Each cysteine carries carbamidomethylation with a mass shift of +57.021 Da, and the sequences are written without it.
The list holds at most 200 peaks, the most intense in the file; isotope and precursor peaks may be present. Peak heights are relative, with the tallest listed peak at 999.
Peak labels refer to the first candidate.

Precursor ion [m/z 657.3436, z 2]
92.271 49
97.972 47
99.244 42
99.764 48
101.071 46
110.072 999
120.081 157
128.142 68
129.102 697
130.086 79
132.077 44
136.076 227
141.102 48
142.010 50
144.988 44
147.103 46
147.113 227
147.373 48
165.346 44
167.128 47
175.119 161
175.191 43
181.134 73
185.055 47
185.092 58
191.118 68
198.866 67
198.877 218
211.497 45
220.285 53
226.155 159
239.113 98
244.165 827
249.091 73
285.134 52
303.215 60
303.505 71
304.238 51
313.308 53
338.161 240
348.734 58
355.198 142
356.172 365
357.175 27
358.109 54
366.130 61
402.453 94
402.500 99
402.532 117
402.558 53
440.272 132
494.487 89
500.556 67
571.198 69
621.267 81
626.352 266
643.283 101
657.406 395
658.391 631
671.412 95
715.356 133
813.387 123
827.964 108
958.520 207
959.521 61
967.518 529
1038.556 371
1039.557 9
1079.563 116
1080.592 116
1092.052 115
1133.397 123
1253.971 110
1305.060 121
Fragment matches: {"110.072": "immonium H", "120.081": "immonium F", "129.102": "y1-H2O", "130.086": "y1-NH3", "147.113": "y1", "191.118": "a2", "226.155": "y2-H2O", "244.165": "y2", "338.161": "b3-H2O", "355.198": "y3-H2O", "356.172": "b3", "357.175": "int. ADGI", "643.283": "b6", "671.412": "y6", "813.387": "b8", "958.520": "y9", "959.521": "y9 13C"}
Candidate: AFHTADGIKEPK (90%)
Chemical formula: C59H92N16O18
Theoretical neutral mass: 1312.6776 Da
Error: -3.7 ppm
Bonds covered: 5 of 11
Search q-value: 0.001
Protein: Aha1_N domain-containing protein (G4V7D8)
Location: 196-207

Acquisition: The sample was sourced from Schistosoma mansoni. Proteolysis: trypsin.